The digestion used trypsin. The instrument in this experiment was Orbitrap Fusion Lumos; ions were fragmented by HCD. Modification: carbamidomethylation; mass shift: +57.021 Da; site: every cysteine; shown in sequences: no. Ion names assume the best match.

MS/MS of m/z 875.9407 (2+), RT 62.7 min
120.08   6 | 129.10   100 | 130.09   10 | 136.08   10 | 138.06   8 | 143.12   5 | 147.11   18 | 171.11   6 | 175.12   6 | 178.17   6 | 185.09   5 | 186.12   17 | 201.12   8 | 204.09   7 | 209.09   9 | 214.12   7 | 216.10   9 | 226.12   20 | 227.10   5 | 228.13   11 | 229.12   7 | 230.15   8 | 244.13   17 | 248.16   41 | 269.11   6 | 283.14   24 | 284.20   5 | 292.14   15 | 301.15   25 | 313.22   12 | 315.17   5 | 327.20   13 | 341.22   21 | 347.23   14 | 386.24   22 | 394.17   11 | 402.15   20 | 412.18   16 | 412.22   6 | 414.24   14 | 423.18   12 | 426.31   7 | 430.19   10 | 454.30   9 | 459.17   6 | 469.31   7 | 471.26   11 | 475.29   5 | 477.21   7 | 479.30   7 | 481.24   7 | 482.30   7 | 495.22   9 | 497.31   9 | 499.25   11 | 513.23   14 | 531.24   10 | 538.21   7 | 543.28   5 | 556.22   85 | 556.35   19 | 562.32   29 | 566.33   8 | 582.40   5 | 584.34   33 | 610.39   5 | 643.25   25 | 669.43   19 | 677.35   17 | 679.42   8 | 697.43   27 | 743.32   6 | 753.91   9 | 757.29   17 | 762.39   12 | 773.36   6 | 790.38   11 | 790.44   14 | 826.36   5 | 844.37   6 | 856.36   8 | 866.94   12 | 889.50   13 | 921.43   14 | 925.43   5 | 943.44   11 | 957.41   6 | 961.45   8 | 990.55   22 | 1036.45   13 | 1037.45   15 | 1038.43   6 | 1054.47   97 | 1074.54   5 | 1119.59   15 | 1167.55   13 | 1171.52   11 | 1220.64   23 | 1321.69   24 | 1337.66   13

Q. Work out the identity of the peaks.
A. 226.12 b2-H2O | 227.10 b2-NH3 | 228.13 internal GIG | 244.13 b2 | 283.14 b3-H2O | 284.20 internal IGL | 292.14 internal PGH | 301.15 b3 | 315.17 internal TVN | 341.22 internal GIGL | 386.24 a4 | 402.15 y3 | 412.22 internal PTVN | 414.24 b4 | 423.18 internal PGHM | 459.17 y4 | 471.26 b5 | 499.25 internal PTVNS | 538.21 y5-H2O | 556.22 y5 | 556.35 a6 | 566.33 b6-H2O | 584.34 b6 | 643.25 y6 | 669.43 a7 | 679.42 b7-H2O | 697.43 b7 | 757.29 y7 | 856.36 y8 | 866.94 prec-H2O²⁺ | 957.41 y9 | 1036.45 y10-H2O | 1037.45 y10-NH3 | 1054.47 y10 | 1167.55 y11 | 1337.66 y13

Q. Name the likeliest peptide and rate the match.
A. DKGIGLIPTVNSPGHMD 99%